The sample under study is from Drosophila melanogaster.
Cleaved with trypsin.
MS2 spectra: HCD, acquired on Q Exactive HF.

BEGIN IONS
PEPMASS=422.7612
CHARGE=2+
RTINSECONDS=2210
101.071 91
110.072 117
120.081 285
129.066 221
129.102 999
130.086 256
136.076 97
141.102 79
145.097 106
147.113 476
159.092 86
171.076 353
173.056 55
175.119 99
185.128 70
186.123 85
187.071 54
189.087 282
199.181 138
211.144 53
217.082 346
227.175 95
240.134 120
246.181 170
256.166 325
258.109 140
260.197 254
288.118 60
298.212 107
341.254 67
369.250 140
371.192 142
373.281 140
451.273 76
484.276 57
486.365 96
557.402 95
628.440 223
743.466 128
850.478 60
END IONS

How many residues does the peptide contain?
Length: 8 residues.

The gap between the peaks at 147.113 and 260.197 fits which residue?
Taking the difference yields 113.084, in agreement with leucine or isoleucine (L/I), residue mass 113.084.

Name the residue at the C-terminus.
Lysine, K.

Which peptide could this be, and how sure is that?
{"TDAALLLK": 0.99}

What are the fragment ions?
147.113 [y1+ +K]; 260.197 [y2+ +L]; 373.281 [y3+ +L]; 486.365 [y4+ +L]; 557.402 [y5+ +A]; 628.440 [y6+ +A]; 743.466 [y7+ +D]; 217.082 [b2+ +TD]; 288.118 [b3+ +A]; 129.102 [y1-H2O+]; 130.086 [y1-NH3+]; 189.087 [a2+]; 256.166 [int. AAL]; 258.109 [int. DAA]; 298.212 [int. ALL]; 369.250 [int. AALL]; 371.192 [int. DAAL]

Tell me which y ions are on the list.
y1, y2, y3, y4, y5, y6 and y7.

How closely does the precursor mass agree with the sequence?
Against the calculated m/z of 422.7606, the error is +1.5 ppm.

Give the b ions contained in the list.
b2 and b3.